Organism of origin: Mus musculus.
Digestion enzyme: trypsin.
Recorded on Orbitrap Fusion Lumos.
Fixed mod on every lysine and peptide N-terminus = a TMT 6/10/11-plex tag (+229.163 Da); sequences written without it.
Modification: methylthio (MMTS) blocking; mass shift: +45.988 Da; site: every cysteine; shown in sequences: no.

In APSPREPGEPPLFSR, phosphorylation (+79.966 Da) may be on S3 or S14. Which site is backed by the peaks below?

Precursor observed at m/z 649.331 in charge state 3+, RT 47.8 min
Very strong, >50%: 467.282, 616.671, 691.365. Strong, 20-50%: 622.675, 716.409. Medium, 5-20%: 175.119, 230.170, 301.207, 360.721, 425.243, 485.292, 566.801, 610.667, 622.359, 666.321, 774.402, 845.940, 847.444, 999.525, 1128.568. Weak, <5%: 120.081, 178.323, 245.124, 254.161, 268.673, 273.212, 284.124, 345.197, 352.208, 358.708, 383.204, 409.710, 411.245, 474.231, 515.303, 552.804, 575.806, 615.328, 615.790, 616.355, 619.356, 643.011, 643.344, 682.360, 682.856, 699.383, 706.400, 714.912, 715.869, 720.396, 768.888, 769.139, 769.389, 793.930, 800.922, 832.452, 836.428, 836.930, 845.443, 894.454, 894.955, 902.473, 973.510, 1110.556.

With the modification on S3 there is a fit to y12^2+ at 691.365, y6 at 716.409 and y9 at 999.525; with it on S14 there is not. The modified site is S3, giving APS[Phospho]PREPGEPPLFSR.

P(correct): 99%
Marked peaks: {"175.12": "y1", "619.36": "y5", "716.41": "y6", "358.71": "y6^2+", "902.47": "y8", "999.53": "y9", "1128.57": "y10", "691.37": "y12^2+", "301.21": "b1", "409.71": "b5^2+", "474.23": "b6^2+", "615.79": "b9^2+", "769.39": "b12^2+", "245.12": "y2-NH3", "699.38": "y6-NH3", "1110.56": "y10-H2O", "682.36": "y12-H2O^2+", "682.86": "y12-NH3^2+", "774.40": "y14-H3PO4^2+", "467.28": "b3-H3PO4", "360.72": "b5-H3PO4^2+", "425.24": "b6-H3PO4^2+", "566.80": "b9-H3PO4^2+", "615.33": "b10-H3PO4^2+", "720.40": "b12-H3PO4^2+", "793.93": "b13-H3PO4^2+", "273.21": "a1", "616.67": "parent-H3PO4^3+", "254.16": "internal-PR", "284.12": "internal-EPG", "383.20": "internal-PRE", "666.32": "internal-PREPGE", "120.08": "F immonium", "230.17": "tag ion"}